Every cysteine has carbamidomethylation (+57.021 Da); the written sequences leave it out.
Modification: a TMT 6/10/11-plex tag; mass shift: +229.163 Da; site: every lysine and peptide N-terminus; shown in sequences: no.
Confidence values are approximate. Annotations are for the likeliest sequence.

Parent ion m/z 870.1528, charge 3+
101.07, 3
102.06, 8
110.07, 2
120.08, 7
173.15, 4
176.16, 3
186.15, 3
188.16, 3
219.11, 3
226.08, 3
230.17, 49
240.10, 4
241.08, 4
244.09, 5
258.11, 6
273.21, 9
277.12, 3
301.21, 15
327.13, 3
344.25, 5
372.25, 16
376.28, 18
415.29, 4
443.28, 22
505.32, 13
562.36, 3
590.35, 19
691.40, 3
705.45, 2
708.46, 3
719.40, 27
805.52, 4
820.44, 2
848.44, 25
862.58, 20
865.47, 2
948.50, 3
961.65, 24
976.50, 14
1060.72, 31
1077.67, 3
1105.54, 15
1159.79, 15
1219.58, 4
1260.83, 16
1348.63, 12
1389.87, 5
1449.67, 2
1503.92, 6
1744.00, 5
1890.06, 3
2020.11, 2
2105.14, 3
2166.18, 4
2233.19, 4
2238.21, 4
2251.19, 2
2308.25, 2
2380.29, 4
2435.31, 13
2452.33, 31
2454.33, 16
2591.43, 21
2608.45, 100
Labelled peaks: 376.28 [y1 +K], 505.32 [y2 +E], 862.58 [y3 +K], 961.65 [y4 +V], 1060.72 [y5 +V], 1159.79 [y6 +V], 1260.83 [y7 +T], 1389.87 [y8 +E], 1503.92 [y9 +N], 1890.06 [y12 +EQE], 2166.18 [y14 +FE], 2308.25 [y16 +AA], 301.21 [b1 +A], 372.25 [b2 +A], 443.28 [b3 +A], 590.35 [b4 +F], 719.40 [b5 +E], 848.44 [b6 +E], 976.50 [b7 +Q], 1105.54 [b8 +E], 1219.58 [b9 +N], 1348.63 [b10 +E], 1449.67 [b11 +T], 2233.19 [b16], 1744.00 [y11-NH3], 273.21 [a1], 344.25 [a2], 415.29 [a3], 562.36 [a4], 691.40 [a5], 820.44 [a6], 948.50 [a7], 2608.45 [precursor], 219.11 [internal-AF], 226.08 [internal-EN-H2O], 240.10 [internal-EQ-H2O], 244.09 [internal-EN], 258.11 [internal-EQ], 277.12 [internal-FE], 101.07 [imm(Q)], 102.06 [imm(E)], 120.08 [imm(F)], 230.17 [intact tag]
Suggested sequence: AAAFEEQENETVVVKEK
Probability: 99%
Chemical formula: C107[13C]12H193N24[15N]3O37 | Error: +0.1 ppm | Bond coverage: 16 of 16 | Neutral mass: 2607.437 Da | Order taken from the database: none

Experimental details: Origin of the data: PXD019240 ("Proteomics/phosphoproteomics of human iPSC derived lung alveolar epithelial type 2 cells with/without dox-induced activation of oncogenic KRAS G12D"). The biological source of the sample is Homo sapiens. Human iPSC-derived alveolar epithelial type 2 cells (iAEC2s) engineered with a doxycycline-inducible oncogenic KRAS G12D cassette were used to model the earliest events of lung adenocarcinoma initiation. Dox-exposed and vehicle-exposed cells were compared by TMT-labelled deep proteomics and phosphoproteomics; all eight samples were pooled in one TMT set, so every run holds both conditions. The protease used was trypsin. Instrument: Q Exactive HF-X. Processing: isotope clusters collapsed and converted to charge 1; other peaks left as measured.